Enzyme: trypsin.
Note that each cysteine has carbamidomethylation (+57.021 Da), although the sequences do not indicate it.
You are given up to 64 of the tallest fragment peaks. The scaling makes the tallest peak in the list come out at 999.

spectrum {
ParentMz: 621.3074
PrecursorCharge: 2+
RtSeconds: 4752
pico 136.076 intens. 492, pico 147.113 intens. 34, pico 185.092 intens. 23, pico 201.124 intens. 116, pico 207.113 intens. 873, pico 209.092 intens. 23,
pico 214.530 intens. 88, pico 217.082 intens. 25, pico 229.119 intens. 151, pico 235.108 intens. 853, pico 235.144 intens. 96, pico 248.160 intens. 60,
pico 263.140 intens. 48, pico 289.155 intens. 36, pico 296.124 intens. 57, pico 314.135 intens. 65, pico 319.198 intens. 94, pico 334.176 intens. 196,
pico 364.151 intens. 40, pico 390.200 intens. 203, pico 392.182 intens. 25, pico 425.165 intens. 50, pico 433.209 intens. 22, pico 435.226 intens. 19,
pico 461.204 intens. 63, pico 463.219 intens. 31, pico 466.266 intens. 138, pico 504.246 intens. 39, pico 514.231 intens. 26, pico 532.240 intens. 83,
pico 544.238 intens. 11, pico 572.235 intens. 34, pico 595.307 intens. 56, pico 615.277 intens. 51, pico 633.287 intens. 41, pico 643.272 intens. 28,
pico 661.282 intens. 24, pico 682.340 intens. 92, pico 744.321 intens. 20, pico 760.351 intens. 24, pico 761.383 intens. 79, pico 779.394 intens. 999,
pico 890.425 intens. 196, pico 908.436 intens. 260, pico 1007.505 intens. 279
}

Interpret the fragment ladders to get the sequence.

With a charge of 2+, the precursor at m/z 621.3074 amounts to 1240.600 Da as a neutral molecule.

For the y series, read from the C-terminus and start from water plus a proton (19.018):
y1 147.113: +128.095 = K
y2 248.160: +101.047 = T
y3 319.198: +71.038 = A
y4 466.266: +147.068 = F
y5 595.307: +129.041 = E
y6 682.340: +87.033 = S
y7 779.394: +97.054 = P
y9 1007.505: +228.111 = a gap that could be D + L/I, or E + V, or M + P
MH+ exceeds the last y ion by 234.10, corresponding to a gap that could be A + Y, or F + S, or H + P

From the N-terminus, the b series, with one proton (1.007) as its origin:
b2 235.108: +234.101 = a gap that could be A + Y, or F + S, or H + P
b4 463.219: +228.111 = a gap that could be D + L/I, or E + V, or M + P

Partial sequence: <gap 234.101><gap 228.111>PSEFATK.

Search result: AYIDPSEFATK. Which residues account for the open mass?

AY weighs 234.100, for the gap of 234.101.
ID weighs 228.111, for the gap of 228.111.
The whole peptide comes to 1240.598 Da, against 1240.600 measured.

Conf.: almost certain
Labelled peaks: 779.394 -> y7+, 207.113 -> a2+, 235.108 -> b2+, 136.076 -> imm Y, 1007.505 -> y9+, 390.200 -> y7++, 229.119 -> int. ID, 466.266 -> y4+, 201.124 -> int. ID-CO, 319.198 -> y3+, 682.340 -> y6+, 532.240 -> int. PSEFA, 761.383 -> y7-H2O+, 314.135 -> int. PSE, 461.204 -> int. PSEF, 248.160 -> y2+, 296.124 -> int. PSE-H2O, 595.307 -> y5+, 633.287 -> int. PSEFAT, 364.151 -> int. SEF, 289.155 -> y5-H2O++, 147.113 -> y1+, 463.219 -> b4+, 217.082 -> int. SE, 392.182 -> int. YID, 185.092 -> int. PS, 435.226 -> a4+